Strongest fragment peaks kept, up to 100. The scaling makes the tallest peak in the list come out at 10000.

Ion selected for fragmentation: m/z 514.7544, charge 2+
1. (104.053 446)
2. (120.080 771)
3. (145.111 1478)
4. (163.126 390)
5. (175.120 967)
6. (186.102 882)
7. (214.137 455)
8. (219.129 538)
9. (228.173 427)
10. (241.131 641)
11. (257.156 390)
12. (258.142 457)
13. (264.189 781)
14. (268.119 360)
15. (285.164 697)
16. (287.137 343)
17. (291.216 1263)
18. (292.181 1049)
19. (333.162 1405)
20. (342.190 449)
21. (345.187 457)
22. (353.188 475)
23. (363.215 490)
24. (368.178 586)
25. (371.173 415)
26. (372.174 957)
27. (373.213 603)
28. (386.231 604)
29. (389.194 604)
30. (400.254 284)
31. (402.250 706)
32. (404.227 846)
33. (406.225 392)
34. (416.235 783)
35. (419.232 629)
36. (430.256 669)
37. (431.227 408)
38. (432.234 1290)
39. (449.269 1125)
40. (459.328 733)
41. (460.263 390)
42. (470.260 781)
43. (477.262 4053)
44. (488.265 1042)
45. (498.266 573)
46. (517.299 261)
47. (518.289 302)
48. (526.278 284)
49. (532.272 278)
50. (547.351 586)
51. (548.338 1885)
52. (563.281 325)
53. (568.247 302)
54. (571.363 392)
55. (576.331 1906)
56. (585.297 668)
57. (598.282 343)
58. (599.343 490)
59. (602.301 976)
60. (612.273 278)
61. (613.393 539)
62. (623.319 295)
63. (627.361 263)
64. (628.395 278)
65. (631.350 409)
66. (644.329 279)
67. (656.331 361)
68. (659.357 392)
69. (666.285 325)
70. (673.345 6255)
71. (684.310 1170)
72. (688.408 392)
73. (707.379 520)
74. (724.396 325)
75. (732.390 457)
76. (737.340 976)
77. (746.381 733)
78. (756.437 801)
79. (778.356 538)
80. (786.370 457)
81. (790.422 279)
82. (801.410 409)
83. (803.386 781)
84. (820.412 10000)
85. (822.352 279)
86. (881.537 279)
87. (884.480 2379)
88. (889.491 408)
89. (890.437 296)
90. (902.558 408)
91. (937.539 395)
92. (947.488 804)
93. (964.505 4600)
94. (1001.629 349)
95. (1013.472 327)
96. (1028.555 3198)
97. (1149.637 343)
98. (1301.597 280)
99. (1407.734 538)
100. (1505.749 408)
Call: [iTRAQ4plex]-FANVMM[Oxidation]R - favoured; else [iTRAQ4plex]-FANVM[Oxidation]MR - outside chance
Protein's organism: Acidithiobacillus ferrooxidans
Assignments under the best match:
ion	m/z
y(1)	175.120
y(6)	737.340
b(1)	292.181
b(2)	363.215
b(3)	477.262
b(4)	576.331
b(5)	707.379
a(3)	449.269
a(4)	548.338
imm. M	104.053
imm. F	120.080
intact tag	145.111

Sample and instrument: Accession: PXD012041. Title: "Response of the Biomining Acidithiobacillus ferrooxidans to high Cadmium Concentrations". Material from Acidithiobacillus ferrooxidans ATCC 53993 was analysed. Conditions of this sample: strain: ATCC 53993; material: cells; itraq mix: control (114), adapted to 100 mM CdSO4 (115), 60 min shock in 75 mM CdSO4 (116). The proteins had been digested by trypsin. Measured on TripleTOF 5600.